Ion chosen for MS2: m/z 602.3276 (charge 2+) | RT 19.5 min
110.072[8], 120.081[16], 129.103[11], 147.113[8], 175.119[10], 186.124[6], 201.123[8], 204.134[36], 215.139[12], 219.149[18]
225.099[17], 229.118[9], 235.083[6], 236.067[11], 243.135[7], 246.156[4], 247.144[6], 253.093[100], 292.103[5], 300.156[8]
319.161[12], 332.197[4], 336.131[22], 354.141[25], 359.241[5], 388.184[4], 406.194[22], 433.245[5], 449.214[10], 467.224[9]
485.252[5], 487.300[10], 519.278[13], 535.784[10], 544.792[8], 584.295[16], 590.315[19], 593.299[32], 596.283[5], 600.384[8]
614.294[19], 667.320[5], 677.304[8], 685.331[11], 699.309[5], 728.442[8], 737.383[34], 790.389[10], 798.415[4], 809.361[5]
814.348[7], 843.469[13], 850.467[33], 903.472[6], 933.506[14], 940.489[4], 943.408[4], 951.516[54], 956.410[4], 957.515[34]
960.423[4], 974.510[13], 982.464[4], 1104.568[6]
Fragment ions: y1 +R 175.119 | y2 +A 246.156 | y3 +L 359.241 | y4 +Q 487.300 | y5 +L 600.384 | y6 +Q 728.442 | y7 +D 843.469 | y8 +N 957.515 | b2 +VF 247.144 | b8-H2O 940.489 | a2 219.149 | immonium F 120.081
Interpretation: VFNDQLQLAR
Probability: 0.99
Other possibilities: none found
PTMs: none
Elemental formula: C53H86N16O16
Precursor mass error: -0.1 ppm
Backbone bonds with an ion: 8 of 9
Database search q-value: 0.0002
Protein: Uncharacterized protein (VC_A0323, Q9KML4)
Residues: 81-90
Taxon: Vibrio cholerae
Precursor neutral mass: 1202.641 Da
Likely interfering peptide: DHTLFALSDGK (2+), giving y1 147.113 | y2 204.134 | b2 253.093 | y3 319.161 | b3 354.141 | y4 406.194 | b4 467.224 | y5 519.278 | y6 590.315 | b5 614.294 | b6 685.331 | y7 737.383 | b7 798.415 | y8 850.467 | y9 951.516

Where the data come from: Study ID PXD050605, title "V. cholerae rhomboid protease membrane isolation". The sample was prepared from Vibrio cholerae O1 biovar El Tor str. N16961. Recorded for this sample: strain: N16961; material: membrane fraction; fraction: gel band 10. Proteins were digested with trypsin. Measured on Orbitrap Fusion Lumos.